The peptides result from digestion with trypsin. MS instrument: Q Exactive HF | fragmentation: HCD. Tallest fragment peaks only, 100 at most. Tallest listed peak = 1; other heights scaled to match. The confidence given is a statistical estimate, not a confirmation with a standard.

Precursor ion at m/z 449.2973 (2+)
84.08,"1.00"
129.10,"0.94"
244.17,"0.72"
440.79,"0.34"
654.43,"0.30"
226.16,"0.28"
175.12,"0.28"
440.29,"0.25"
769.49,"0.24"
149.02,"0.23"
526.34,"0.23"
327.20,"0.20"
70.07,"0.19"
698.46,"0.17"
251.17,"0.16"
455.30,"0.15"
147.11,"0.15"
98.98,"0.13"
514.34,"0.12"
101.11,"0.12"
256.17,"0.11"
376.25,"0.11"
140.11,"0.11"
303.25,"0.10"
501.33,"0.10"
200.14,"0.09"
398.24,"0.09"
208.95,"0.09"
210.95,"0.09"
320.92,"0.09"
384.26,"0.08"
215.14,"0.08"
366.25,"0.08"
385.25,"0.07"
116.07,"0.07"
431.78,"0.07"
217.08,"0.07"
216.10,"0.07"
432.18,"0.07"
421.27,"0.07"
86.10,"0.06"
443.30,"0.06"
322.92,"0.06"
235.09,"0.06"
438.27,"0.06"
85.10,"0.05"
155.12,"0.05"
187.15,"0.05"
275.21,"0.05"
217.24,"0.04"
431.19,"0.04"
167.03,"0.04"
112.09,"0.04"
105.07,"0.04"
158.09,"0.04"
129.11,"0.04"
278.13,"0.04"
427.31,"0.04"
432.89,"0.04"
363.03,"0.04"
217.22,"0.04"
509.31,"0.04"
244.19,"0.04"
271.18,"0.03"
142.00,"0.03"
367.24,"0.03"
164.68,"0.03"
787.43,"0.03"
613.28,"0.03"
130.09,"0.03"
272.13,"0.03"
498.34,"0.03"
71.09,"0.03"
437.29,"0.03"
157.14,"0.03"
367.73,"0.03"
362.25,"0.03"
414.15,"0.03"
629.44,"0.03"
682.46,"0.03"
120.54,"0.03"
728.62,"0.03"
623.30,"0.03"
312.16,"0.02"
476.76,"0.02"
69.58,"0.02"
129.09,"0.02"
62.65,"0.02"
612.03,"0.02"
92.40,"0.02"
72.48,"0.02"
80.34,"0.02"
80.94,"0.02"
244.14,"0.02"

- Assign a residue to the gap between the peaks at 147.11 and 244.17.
  The difference is 97.06, which corresponds to proline (P), residue mass 97.05.

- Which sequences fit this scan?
  KAK[Propionyl]AAKPK
ID confidence: fairly confident
Runners-up: none in contention

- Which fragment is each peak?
  70.07 P immonium, 84.08 K-NH3 immonium, 101.11 a1, 129.10 y1-H2O, 130.09 y1-NH3, 147.11 y1, 200.14 b2, 226.16 y2-H2O, 244.17 y2, 271.18 internal-AAK, 327.20 internal-AK[Propionyl]A, 366.25 b3-H2O, 367.24 b3-NH3, 367.73 b7-NH3^2+, 376.25 b7^2+, 384.26 b3, 385.25 y7^2+, 398.24 internal-AK[Propionyl]AA, 437.29 b4-H2O, 438.27 b4-NH3, 440.29 parent-H2O^2+, 440.79 parent-NH3^2+, 443.30 y4, 455.30 b4, 498.34 a5, 509.31 b5-NH3, 514.34 y5, 526.34 b5, 654.43 b6, 698.46 y6, 769.49 y7

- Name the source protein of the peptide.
  Histone H1.4 (H1-4, P10412), residues 175 to 182.

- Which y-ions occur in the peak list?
  y1, y2, y4, y5, y6 and y7.

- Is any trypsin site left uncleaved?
  The count is 1, after K1.